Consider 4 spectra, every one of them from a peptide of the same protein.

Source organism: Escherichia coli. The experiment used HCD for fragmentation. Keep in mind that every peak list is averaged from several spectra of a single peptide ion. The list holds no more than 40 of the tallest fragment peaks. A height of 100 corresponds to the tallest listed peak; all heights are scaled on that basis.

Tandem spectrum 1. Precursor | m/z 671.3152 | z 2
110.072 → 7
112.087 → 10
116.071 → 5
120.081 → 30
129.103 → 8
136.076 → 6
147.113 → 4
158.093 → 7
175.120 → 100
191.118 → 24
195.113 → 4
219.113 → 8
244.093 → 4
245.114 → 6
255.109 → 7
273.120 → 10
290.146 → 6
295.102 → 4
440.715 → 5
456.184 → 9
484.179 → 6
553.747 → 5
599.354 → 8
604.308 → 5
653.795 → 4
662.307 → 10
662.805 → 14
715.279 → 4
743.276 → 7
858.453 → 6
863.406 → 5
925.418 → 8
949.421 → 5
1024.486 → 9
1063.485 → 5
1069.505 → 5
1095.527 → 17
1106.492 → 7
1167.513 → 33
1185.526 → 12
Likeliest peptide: AFNEMQPIVDR with a sodium ion in place of a proton (+21.982 Da); the site is not settled
Chance of being right: 99%
Fragment annotation:
- y1, 175.120
- b10, 1167.513
- imm. F, 120.081
- a2, 191.118
- prec-NH3²⁺, 662.805
- prec-H2O²⁺, 662.307
- imm. R-NH3, 112.087
- y2-NH3, 273.120
- a4, 456.184
- y5, 599.354
- b2, 219.113
- y1-NH3, 158.093
- b6, 743.276
- y9-NH3, 1106.492
- b4, 484.179
- y2, 290.146
- y7, 858.453
- y9-NH3²⁺, 553.747
- a6, 715.279

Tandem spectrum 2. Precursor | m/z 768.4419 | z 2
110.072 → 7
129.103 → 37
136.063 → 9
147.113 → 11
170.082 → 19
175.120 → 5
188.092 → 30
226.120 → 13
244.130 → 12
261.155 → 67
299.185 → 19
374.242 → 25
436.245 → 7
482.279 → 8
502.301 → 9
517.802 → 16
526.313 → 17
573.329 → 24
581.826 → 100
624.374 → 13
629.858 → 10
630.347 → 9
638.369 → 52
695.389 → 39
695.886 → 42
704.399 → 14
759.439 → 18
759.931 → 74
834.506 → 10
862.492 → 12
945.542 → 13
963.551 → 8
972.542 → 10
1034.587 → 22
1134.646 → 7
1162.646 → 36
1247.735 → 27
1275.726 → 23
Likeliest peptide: AARHKANLTAQINK
Chance of being right: 99%
Fragment annotation:
- b11²⁺, 581.826
- prec-NH3²⁺, 759.931
- y2, 261.155
- b12²⁺, 638.369
- b13²⁺ iso1, 695.886
- b13²⁺, 695.389
- y1-H2O, 129.103
- b11, 1162.646
- a12, 1247.735
- y3, 374.242
- y5, 573.329
- b12, 1275.726
- b10, 1034.587
- b3, 299.185
- prec-H2O²⁺, 759.439
- b10²⁺, 517.802
- b9-H2O, 945.542
- y2-NH3, 244.130
- b8, 862.492
- y1, 147.113
- a8, 834.506
- b12-NH3²⁺, 629.858
- y9, 972.542
- y4, 502.301
- b9, 963.551
- b9²⁺, 482.279
- imm. H, 110.072
- a11, 1134.646
- b4, 436.245

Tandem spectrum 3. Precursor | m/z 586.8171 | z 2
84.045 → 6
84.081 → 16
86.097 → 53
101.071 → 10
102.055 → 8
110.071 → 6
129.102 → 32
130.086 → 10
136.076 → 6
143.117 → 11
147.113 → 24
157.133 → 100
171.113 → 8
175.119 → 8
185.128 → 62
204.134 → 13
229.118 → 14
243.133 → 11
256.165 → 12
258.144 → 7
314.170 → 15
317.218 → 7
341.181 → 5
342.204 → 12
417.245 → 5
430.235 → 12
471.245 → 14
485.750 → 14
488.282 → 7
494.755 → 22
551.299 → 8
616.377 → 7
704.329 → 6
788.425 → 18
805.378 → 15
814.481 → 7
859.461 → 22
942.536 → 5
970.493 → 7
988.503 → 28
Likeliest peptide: AIEAGDKAAAQK
Chance of being right: 99%
Fragment annotation:
- a2, 157.133
- b2, 185.128
- imm. L/I, 86.097
- y1-H2O, 129.102
- y10, 988.503
- y1, 147.113
- y10²⁺, 494.755
- y9, 859.461
- y8, 788.425
- imm. K-NH3, 84.081
- b3, 314.170
- y10-H2O²⁺, 485.750
- y9²⁺, 430.235
- int IE, 243.133
- y1-NH3, 130.086
- imm. Q, 101.071
- y11²⁺, 551.299
- imm. E, 102.055
- y6, 616.377
- y2-NH3, 258.144
- y5, 488.282
- y10-H2O, 970.493
- imm. E-H2O, 84.045
- y4, 417.245

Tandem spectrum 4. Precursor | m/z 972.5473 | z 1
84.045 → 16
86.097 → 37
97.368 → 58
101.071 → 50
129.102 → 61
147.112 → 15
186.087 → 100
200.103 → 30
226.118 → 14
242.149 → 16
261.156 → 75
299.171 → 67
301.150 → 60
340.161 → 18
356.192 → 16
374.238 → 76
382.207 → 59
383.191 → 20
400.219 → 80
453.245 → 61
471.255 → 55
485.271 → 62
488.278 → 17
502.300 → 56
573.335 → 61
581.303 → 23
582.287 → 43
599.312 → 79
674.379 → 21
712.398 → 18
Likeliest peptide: ANLTAQINK
Chance of being right: 99%
Fragment annotation:
- b2, 186.087
- b4, 400.219
- b6, 599.312
- y3, 374.238
- y2, 261.156
- b3, 299.171
- y4-NH3, 485.271
- y5, 573.335
- b5-H2O, 453.245
- y1-H2O, 129.102
- int TAQ, 301.150
- b4-H2O, 382.207
- y4, 502.300
- b5, 471.255
- imm. Q, 101.071
- b6-NH3, 582.287
- imm. L/I, 86.097
- int AQ, 200.103
- b6-H2O, 581.303
- y6, 674.379
- b4-NH3, 383.191
- b7, 712.398
- int QI, 242.149
- int QIN, 356.192
- imm. Q-NH3, 84.045
- y1, 147.112

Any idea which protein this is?
Small ribosomal subunit protein bS20 (rpsT, P0A7U7).

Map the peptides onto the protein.
AIEAGDKAAAQK (38-49), AFNEMQPIVDR (50-60), AARHKANLTAQINK (72-85), ANLTAQINK (77-85).

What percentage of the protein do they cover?
They cover 37 of 87 residues (43%).